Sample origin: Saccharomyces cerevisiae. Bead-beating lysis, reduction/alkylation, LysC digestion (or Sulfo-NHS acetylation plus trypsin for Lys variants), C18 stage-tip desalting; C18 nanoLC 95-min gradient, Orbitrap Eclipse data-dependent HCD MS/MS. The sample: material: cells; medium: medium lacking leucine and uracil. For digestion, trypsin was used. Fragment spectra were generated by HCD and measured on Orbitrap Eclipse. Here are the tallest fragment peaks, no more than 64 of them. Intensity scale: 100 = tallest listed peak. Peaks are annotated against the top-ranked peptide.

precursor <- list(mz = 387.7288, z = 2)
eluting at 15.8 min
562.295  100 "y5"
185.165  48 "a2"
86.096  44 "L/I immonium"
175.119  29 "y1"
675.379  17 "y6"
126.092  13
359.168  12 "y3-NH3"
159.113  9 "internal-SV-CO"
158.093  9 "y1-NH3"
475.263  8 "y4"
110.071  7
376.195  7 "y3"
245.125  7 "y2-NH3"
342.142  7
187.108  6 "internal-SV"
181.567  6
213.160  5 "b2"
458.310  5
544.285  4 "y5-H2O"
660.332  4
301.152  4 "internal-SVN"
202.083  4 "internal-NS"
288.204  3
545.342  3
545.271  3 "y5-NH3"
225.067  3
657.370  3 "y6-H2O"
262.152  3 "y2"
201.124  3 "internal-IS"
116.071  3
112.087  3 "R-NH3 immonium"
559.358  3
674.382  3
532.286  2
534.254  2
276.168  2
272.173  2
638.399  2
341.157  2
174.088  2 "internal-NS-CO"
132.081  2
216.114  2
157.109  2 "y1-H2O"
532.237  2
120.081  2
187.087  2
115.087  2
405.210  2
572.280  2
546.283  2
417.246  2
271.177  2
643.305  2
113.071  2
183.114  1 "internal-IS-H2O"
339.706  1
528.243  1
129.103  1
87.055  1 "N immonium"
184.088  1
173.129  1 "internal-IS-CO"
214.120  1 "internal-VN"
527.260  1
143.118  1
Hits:
1) VISVNSR (99%)
PTMs: none
Chemical formula: C32H59N11O11
Theoretical neutral mass: 773.4396 Da
Matched intensity: 77%
Backbone bonds with an ion: 6 of 6
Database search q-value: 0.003
Source protein: rRNA biogenesis protein RRP5 (RRP5, Q05022)
Protein positions: 566-572
Observed mass: 773.443 Da
Order not fixed by the main ion series: none